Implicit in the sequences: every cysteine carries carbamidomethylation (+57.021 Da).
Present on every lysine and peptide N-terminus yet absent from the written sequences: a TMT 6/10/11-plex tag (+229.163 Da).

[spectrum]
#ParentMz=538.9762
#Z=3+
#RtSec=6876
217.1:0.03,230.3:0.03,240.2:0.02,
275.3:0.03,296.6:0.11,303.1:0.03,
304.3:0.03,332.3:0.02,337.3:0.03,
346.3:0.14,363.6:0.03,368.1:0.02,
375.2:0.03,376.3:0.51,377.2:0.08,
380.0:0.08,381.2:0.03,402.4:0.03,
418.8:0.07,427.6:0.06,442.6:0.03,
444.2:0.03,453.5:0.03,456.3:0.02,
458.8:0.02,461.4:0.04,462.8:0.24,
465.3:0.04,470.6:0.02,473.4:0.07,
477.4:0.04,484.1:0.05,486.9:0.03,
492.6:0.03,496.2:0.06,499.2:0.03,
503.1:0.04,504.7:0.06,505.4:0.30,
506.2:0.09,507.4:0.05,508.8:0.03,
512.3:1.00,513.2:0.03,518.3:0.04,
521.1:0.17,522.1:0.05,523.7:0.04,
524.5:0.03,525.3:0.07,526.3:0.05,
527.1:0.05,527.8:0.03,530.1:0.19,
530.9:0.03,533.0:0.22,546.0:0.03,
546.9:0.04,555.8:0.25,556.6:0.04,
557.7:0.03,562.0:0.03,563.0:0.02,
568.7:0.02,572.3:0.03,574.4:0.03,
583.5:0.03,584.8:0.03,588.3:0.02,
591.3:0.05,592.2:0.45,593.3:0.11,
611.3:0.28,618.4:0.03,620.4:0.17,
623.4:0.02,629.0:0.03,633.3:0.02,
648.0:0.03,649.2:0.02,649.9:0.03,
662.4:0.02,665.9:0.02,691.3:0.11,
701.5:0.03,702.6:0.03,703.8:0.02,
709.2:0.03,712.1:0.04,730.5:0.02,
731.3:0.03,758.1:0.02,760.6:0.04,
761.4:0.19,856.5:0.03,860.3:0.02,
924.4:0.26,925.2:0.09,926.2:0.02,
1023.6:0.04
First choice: FLDGVYVSEK
Certainty: confident, 99%
Mods: only the fixed ones
Calculated monoisotopic mass: 1613.9071 Da
Explained intensity: 52%
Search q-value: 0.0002
Protein match: 60S ribosomal protein L9 (PAPYR_7380, A0ABQ8UD58)
Location: 172-181
Protein's organism: Paratrimastix pyriformis
Measured neutral mass: 1613.907 Da
Order taken from the database: F1-G4
Ions assigned: y(3)^2+ = 296.6, y(4)^2+ = 346.3, y(1) = 376.3, b(6)^2+ = 462.8, y(2) = 505.4, b(7)^2+ = 512.3, parent-18^3+ = 533.0, b(8)^2+ = 555.8, y(3) = 592.2, y(3) isotope = 593.3, b(4) = 662.4, y(4) = 691.3, b(5) = 761.4, b(6) = 924.4, b(7) = 1023.6

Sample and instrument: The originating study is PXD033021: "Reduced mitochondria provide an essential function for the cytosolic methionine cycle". This one is from Paratrimastix pyriformis. The protease here was trypsin. Acquired on Orbitrap Fusion with CID. Fragments were measured at unit resolution, so match them within 0.5 m/z.